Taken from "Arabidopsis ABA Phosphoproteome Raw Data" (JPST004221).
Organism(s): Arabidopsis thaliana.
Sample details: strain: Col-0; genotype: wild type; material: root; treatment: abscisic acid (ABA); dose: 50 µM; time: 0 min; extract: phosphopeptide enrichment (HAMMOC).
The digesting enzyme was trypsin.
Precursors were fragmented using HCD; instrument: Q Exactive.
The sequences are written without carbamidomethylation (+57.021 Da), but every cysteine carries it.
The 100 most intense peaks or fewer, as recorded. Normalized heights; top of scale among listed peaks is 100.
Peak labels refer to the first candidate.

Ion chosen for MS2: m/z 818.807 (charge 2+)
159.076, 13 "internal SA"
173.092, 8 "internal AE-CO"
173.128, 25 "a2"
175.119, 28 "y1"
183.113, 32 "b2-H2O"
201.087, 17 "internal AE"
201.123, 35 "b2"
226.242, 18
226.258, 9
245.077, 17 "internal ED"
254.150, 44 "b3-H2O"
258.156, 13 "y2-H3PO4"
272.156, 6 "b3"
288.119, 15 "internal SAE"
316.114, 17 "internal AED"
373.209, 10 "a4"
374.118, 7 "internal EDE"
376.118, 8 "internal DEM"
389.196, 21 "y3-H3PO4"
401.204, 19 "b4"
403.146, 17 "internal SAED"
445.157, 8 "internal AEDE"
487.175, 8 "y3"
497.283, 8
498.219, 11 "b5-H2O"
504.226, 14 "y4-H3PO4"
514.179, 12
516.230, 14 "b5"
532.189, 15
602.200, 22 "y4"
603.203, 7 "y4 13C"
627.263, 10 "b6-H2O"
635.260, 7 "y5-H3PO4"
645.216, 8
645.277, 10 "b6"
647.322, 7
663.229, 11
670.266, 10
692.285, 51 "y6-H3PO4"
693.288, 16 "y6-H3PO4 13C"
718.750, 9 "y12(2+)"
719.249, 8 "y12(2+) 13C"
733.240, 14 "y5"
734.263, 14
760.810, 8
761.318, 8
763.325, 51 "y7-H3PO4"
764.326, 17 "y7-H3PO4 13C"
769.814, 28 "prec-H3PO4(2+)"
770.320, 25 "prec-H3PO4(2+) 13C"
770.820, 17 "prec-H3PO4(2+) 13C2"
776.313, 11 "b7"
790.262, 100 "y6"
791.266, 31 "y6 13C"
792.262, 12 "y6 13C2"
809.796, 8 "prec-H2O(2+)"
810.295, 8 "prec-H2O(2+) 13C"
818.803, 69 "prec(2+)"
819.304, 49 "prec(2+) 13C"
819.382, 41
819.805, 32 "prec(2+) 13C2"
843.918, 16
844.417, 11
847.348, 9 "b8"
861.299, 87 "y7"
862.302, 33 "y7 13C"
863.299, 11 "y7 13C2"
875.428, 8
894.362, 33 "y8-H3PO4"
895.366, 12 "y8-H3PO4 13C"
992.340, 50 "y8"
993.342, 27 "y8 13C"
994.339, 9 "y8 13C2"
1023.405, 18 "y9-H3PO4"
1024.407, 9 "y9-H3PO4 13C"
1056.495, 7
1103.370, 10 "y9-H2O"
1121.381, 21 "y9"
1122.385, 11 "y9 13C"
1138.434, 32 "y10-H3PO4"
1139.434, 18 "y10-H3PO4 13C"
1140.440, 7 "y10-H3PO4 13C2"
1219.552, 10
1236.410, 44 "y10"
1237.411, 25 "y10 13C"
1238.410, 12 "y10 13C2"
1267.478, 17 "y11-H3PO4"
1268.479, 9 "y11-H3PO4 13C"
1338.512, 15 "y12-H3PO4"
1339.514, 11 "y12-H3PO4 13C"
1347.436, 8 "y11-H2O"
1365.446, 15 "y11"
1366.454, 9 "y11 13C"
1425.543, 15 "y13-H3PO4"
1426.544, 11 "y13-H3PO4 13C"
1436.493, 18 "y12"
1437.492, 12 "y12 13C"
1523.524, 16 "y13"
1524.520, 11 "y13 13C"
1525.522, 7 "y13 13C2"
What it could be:
1. ISAEDEMAGMDMT(+79.97)R (confidence 99%)
Modifications: phosphorylation on T13; Elemental formula: C60H102N17O28PS3; Theoretical neutral mass: 1635.5980 Da; Explained intensity: 88%; Order not shown by the fragments: M12-T13